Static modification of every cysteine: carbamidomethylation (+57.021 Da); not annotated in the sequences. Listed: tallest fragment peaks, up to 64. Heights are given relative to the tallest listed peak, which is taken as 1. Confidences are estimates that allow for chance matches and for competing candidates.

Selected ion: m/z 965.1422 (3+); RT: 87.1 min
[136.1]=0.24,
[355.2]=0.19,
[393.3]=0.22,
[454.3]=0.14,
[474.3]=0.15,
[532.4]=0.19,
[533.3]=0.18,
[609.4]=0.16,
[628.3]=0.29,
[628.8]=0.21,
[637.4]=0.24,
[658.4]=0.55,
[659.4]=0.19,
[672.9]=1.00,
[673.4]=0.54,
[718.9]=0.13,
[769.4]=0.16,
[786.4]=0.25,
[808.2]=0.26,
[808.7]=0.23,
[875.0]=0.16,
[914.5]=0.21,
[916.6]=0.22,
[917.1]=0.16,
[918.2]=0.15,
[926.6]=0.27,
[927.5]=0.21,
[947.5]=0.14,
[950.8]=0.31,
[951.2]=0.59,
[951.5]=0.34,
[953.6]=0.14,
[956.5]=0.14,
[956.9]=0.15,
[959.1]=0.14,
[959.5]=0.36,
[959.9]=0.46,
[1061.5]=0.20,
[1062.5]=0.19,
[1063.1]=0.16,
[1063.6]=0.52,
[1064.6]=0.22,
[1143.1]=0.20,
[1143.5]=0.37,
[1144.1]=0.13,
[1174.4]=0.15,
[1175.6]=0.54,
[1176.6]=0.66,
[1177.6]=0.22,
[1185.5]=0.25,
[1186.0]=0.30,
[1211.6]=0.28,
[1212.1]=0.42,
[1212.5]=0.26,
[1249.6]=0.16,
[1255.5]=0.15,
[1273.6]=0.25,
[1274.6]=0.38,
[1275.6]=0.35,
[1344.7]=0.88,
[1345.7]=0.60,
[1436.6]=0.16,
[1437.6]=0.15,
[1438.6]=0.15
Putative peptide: (+43.01)-VETVHCSACSVYIPALHSSVQQHLK (35%); none of these (65%)
Measured neutral mass: 2892.405 Da
Labelled peaks: 136.1 = Y immonium; 355.2 = b3-H2O; 454.3 = b4-H2O; 532.4 = y9^2+; 609.4 = b5; 637.4 = b11^2+; 672.9 = y12^2+; 718.9 = b12^2+; 769.4 = b6; 808.2 = y21^3+; 875.0 = y23^3+; 926.6 = y8; 959.5 = parent-H2O^3+; 1063.1 = y19^2+; 1063.6 = y9; 1064.6 = y9 13C; 1143.5 = y20^2+; 1174.4 = b10; 1176.6 = y10; 1177.6 = y10 13C; 1185.5 = b21^2+; 1212.1 = y21^2+; 1249.6 = b22^2+; 1255.5 = b11-H2O; 1273.6 = b11; 1344.7 = y12; 1345.7 = y12 13C; 1436.6 = b12; 1437.6 = b12 13C

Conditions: The material is from Homo sapiens. Digested with trypsin. The mass spectrometer used was Orbitrap Fusion Lumos, with HCD as the fragmentation method. Expect fragment mass errors of up to 0.5 m/z.